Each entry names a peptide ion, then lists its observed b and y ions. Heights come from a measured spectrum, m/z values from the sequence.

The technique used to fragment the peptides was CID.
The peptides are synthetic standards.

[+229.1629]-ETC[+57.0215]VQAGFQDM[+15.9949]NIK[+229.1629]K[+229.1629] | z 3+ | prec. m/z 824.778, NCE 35
1365.63 67% "b10"
1122.55 33% "b8"
1057.56 67% "y14(2+)"
1049.03 67% "b14(2+)"
918.46 33% "b6"
847.42 33% "b5"
777.94 33% "y9(2+)"
733.53 33% "y2"
554.35 100% "y5(2+)"
376.28 33% "y1"

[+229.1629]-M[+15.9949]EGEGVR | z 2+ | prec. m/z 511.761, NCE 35
848.40 31% "b6"
749.33 15% "b5"
692.31 56% "b4"
646.32 7% "y6"
563.27 2% "b3"
517.27 14% "y5"
506.25 15% "b2"
460.25 4% "y4"
377.21 6% "b1"
331.21 100% "y3"
323.66 1% "y6(2+)"
274.19 2% "y2"
230.63 7% "y4(2+)"
175.12 22% "y1"

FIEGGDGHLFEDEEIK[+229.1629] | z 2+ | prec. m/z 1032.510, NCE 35
1688.74 27% "b15"
1560.77 65% "y11"
1446.62 7% "b13"
1445.75 13% "y10"
1317.57 49% "b12"
1202.55 64% "b11"
1073.51 22% "b10"
991.51 9% "y6"
958.98 73% "y15(2+)"
926.44 1% "b9"
862.47 9% "y5"
844.88 100% "b15(2+)"
747.45 3% "y4"
723.38 1% "y10(2+)"
626.34 1% "y8(2+)"
619.27 29% "b6"
618.40 1% "y3"
601.78 5% "b11(2+)"
504.25 86% "b5"
376.28 48% "y1"

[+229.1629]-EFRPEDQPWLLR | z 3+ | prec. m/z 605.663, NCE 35
1153.60 4% "y9"
1003.50 2% "b6"
927.50 5% "y7"
820.94 20% "b11(2+)"
812.48 42% "y6"
764.39 38% "b10(2+)"
728.89 18% "y11(2+)"
707.85 21% "b9(2+)"
684.42 18% "y5"
662.38 2% "b3"
614.81 3% "b8(2+)"
587.37 7% "y4"
577.30 5% "y9(2+)"
566.29 13% "b7(2+)"
506.28 5% "b2"
502.26 100% "b6(2+)"
444.74 11% "b5(2+)"
401.29 2% "y3"
380.22 1% "b4(2+)"
359.21 8% "b1"
342.71 3% "y5(2+)"
331.69 7% "b3(2+)"
288.20 2% "y2"
175.12 2% "y1"

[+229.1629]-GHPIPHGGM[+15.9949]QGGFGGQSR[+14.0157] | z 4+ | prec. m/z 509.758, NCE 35
788.39 2% "b14(2+)"
779.38 5% "y8"
759.88 16% "b13(2+)"
722.36 18% "y7"
701.82 19% "y14(2+)"
686.34 100% "b12(2+)"
665.34 20% "y6"
657.83 18% "b11(2+)"
653.29 1% "y13(2+)"
634.39 13% "b4"
629.32 14% "b10(2+)"
616.63 2% "b17(3+)"
587.62 2% "b16(3+)"
584.76 4% "y12(2+)"
565.29 11% "b9(2+)"
556.25 2% "y11(2+)"
544.93 6% "b15(3+)"
538.26 14% "y16(3+)"
527.74 3% "y10(2+)"
525.93 23% "b14(3+)"
518.27 74% "y5"
491.77 24% "b8(2+)"
468.21 4% "y14(3+)"
463.26 4% "b7(2+)"
461.25 23% "y4"
457.90 89% "b12(3+)"
454.22 2% "y9(2+)"
438.89 64% "b11(3+)"
435.86 2% "y13(3+)"
434.75 5% "b6(2+)"
424.25 17% "b2"
419.88 20% "b10(3+)"
404.23 8% "y3"
390.19 3% "y8(2+)"
377.20 5% "b9(3+)"
361.68 4% "y7(2+)"
333.17 20% "y6(2+)"
328.19 1% "b8(3+)"
317.70 17% "b4(2+)"
276.17 6% "y2"
261.16 1% "b3(2+)"
259.64 5% "y5(2+)"
189.13 2% "y1"

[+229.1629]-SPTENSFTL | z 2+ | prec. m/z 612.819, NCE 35
992.49 100% "b7"
908.44 7% "y8"
845.42 15% "b6"
758.39 7% "b5"
644.35 7% "b4"
581.29 19% "y5"
515.30 7% "b3"
467.25 4% "y4"
414.26 7% "b2"
380.22 4% "y3"
317.20 7% "b1"
233.15 37% "y2"

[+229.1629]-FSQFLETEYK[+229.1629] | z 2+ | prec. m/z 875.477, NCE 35
1374.68 61% "b9"
1373.71 58% "y9"
1286.68 19% "y8"
1211.61 65% "b8"
1158.62 58% "y7"
1082.57 25% "b7"
1011.56 60% "y6"
981.52 81% "b6"
898.47 50% "y5"
852.48 68% "b5"
769.43 100% "y4"
739.40 57% "b4"
668.38 30% "y3"
592.33 49% "b3"
539.34 91% "y2"
464.27 19% "b2"
377.24 40% "b1"
376.28 37% "y1"